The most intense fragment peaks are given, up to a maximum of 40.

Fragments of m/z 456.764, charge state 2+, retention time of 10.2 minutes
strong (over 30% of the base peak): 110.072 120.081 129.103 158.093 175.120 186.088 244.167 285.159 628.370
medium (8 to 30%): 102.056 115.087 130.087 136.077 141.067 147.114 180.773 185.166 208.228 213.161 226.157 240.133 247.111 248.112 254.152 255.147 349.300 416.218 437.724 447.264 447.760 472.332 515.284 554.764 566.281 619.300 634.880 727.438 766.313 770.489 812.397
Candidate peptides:
1. NAVIVGDPK [99%]
Chemical formula: C40H69N11O13 | Calculated mass: 911.5076 Da | Matched intensity: 55% | Bond coverage: 6 of 8 | Protein: DNA helicase-like protein (DEACI_0032, A0A8S0WR66) | Position in protein: 1347-1355 | Taxon: Acididesulfobacillus acetoxydans | Neutral mass: 911.513 Da
Annotation: 147.114 -> y1 | 244.167 -> y2 | 416.218 -> y4 | 515.284 -> y5 | 628.370 -> y6 | 727.438 -> y7 | 186.088 -> b2 | 285.159 -> b3 | 129.103 -> y1-H2O | 130.087 -> y1-NH3 | 226.157 -> y2-H2O | 158.093 -> a2 | 447.760 -> precursor-H2O²⁺ | 185.166 -> internal-VI-CO | 213.161 -> internal-VI

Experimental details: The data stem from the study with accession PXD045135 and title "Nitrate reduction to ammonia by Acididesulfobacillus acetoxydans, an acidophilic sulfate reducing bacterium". Sample: Acididesulfobacillus acetoxydans. Recorded for this sample: strain: DSM 29876; material: cells; medium: anoxic basal medium with glycerol and yeast extract; time: mid-exponential phase; treatment: sulfate as electron acceptor (20 mM sulfate). Enzyme: trypsin. Peptides were fragmented with HCD and the spectra were recorded on Orbitrap Exploris 480.